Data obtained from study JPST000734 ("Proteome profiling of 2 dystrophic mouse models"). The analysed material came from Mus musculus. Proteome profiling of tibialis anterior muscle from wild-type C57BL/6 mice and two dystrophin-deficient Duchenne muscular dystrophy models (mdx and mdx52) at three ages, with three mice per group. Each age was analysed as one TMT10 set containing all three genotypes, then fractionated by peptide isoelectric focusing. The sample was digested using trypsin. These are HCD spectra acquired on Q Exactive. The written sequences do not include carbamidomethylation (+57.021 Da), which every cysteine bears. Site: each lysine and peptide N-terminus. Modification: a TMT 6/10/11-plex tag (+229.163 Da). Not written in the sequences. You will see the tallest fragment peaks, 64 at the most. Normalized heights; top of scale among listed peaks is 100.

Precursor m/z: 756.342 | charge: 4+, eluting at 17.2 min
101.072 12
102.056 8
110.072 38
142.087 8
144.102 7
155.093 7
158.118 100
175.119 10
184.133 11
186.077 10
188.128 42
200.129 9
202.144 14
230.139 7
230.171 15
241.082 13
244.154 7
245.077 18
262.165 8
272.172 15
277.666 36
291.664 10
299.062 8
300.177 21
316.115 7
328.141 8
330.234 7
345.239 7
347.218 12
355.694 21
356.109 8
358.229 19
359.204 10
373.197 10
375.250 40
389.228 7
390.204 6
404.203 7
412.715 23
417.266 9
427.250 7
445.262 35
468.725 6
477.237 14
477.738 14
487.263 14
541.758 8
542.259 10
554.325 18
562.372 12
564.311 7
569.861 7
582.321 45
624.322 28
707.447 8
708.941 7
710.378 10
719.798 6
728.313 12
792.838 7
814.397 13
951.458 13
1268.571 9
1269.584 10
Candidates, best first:
1. QSHQNEEEEDEAVSTEHW[Trp->Kynurenin]HQSPR: probable, 90%
Elemental formula: C121[13C]4H185N38[15N]O49
Monoisotopic mass: 3021.3288 Da
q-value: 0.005
Protein's organism: Mus musculus
Measured neutral mass: 3021.339 Da
Fragment matches:
175.119  y(1) +R
272.172  y(2) +P
359.204  y(3) +S
487.263  y(4) +Q
624.322  y(5) +H
814.397  y(6) +W[Trp->Kynurenin]
951.458  y(7) +H
1268.571  y(10) +STE
358.229  b(1) +Q
445.262  b(2) +S
582.321  b(3) +H
291.664  b(3)²⁺
710.378  b(4) +Q
355.694  b(4)²⁺
412.715  b(5)²⁺ +N
477.237  b(6)²⁺ +E
541.758  b(7)²⁺ +E
728.313  b(10)²⁺ +EED
792.838  b(11)²⁺ +E
427.250  b(2)-H2O
564.311  b(3)-H2O
404.203  b(5)-NH3²⁺
468.725  b(6)-NH3²⁺
719.798  b(10)-NH3²⁺
330.234  a(1)
417.266  a(2)
554.325  a(3)
245.077  int(ED)
316.115  int(DEA)
328.141  int(HW[Trp->Kynurenin])
101.072  imm. Q
102.056  imm. E
110.072  imm. H
230.171  cleaved tag
477.738  b(6)²⁺ iso1
542.259  b(7)²⁺ iso1
1269.584  y(10) iso1